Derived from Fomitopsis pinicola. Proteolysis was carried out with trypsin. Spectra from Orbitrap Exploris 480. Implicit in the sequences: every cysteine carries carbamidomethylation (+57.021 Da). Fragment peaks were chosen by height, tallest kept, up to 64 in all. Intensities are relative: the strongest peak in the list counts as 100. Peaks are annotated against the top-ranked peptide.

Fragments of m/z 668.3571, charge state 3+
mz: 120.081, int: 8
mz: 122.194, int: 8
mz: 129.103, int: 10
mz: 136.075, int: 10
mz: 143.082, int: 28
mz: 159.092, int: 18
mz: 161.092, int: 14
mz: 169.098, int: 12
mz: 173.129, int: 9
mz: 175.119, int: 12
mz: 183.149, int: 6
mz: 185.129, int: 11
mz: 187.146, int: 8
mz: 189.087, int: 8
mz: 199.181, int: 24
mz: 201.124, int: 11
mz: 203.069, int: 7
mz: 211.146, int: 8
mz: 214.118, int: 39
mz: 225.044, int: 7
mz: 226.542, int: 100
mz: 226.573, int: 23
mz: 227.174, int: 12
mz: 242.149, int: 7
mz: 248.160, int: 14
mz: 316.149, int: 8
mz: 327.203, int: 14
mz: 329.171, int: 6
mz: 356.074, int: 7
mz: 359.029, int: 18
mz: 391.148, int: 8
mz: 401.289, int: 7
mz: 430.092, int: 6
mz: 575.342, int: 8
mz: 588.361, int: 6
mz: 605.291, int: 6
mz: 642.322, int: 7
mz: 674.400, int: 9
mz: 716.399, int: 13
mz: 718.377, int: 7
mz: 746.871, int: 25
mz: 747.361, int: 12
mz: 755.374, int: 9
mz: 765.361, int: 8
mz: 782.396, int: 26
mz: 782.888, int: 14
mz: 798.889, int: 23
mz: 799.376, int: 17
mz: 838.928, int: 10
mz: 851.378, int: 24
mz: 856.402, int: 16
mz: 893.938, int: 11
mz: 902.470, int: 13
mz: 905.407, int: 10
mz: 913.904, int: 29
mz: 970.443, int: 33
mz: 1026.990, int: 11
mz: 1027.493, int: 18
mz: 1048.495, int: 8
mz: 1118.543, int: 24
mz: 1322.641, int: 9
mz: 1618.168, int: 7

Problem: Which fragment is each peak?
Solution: y2 at 248.160, y6 at 716.399, y8 at 902.470, y10 at 1118.543, y12 at 1322.641, y13^2 at 718.377, y14^2 at 746.871, y15^2 at 782.396, y16^2 at 838.928, b2 at 143.082, b3 at 214.118, b4 at 327.203, y1-H2O at 129.103, int. LAG at 242.149, immonium F at 120.081

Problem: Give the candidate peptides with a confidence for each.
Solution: AAALLAGLGFSEADQSRPTK
Reliability: firm